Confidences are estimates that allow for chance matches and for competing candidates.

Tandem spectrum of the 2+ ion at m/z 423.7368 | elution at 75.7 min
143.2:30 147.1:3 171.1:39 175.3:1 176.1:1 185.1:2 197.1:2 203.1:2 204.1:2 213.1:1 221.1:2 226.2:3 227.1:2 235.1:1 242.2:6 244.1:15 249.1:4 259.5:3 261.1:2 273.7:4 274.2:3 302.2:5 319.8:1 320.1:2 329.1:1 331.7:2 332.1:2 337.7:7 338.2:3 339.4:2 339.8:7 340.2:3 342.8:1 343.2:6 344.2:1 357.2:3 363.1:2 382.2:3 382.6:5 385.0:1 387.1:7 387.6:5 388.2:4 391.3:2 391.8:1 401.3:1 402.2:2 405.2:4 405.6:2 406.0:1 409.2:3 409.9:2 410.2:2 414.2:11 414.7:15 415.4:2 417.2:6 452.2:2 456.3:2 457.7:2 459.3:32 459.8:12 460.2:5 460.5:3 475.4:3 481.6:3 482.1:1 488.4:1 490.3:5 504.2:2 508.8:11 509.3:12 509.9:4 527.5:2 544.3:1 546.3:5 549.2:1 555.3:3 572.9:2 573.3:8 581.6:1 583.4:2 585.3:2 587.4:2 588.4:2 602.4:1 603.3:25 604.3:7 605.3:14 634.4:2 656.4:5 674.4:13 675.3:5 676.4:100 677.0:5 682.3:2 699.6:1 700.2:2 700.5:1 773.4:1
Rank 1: GIADFVPK
Assignment confidence: near certain, 99%
Close rivals: none
Elemental formula: C40H63N9O11
Mass error: -6.7 ppm
Intensity explained: 48%
Backbone bonds with an ion: 6 of 7
Neutral mass: 845.459 Da
Assigned peaks: {"a2": 143.2, "y1": 147.1, "b2": 171.1, "y2-H2O": 226.2, "b3": 242.2, "y2": 244.1, "y3": 343.2, "b4": 357.2, "precursor-H2O^2+": 414.7, "y4": 490.3, "b5": 504.2, "b6-H2O": 585.3, "y5-H2O": 587.4, "b6": 603.3, "b6 isotope": 604.3, "y5": 605.3, "y6": 676.4}

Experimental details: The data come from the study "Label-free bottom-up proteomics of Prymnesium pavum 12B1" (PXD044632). In terms of species, the sample is from Prymnesium parvum. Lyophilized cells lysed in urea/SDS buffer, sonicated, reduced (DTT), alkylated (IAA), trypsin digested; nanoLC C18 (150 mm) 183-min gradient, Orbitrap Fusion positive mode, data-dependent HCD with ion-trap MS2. Sample conditions: strain: 12B1; material: lyophilized cell pellet; extract: tryptic peptides (urea/SDS lysate). The digesting enzyme was trypsin. The instrument was Orbitrap Fusion, and the fragmentation method was CID. Fragment masses are of low resolution, good to about 0.5 m/z.